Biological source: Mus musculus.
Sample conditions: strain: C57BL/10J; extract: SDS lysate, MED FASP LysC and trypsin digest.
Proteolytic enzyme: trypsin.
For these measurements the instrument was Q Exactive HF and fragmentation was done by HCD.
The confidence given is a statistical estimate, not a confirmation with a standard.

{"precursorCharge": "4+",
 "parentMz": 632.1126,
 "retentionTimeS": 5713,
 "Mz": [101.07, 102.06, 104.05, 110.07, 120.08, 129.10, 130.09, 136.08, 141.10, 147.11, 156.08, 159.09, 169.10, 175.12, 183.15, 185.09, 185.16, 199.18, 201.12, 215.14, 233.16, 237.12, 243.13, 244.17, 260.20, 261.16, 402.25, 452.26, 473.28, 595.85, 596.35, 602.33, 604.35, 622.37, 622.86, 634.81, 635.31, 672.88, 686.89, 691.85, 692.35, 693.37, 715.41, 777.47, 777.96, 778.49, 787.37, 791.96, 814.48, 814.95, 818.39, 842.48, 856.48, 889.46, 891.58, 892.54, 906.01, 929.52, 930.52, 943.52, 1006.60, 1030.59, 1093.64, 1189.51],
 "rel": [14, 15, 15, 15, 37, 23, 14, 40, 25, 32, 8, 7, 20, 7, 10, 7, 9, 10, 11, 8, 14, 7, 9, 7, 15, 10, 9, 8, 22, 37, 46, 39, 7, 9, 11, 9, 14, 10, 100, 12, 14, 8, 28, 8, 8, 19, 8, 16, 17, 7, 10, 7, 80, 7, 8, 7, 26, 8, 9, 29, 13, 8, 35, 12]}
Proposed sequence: FVERTLRLAGTQPLEVLEAVQR - fairly high
Modified residues: none | Formula: C112H189N33O33 | Share of listed intensity explained: 42% | Backbone bonds with an ion: 9 of 21 | Protein match: Ubiquitin-like modifier-activating enzyme 1 (Uba1, Q02053)
Interpreted peaks:
| m/z | ion |
|---|---|
| 101.07 | Q immonium |
| 102.06 | E immonium |
| 120.08 | F immonium |
| 175.12 | y1 |
| 402.25 | y3 |
| 473.28 | y4 |
| 602.33 | y5 |
| 604.35 | b16(3+) |
| 622.86 | b11(2+) |
| 686.89 | b12(2+) |
| 715.41 | y6 |
| 791.96 | b14(2+) |
| 814.48 | y7 |
| 842.48 | parent(3+) |
| 856.48 | b15(2+) |
| 906.01 | b16(2+) |
| 943.52 | y8 |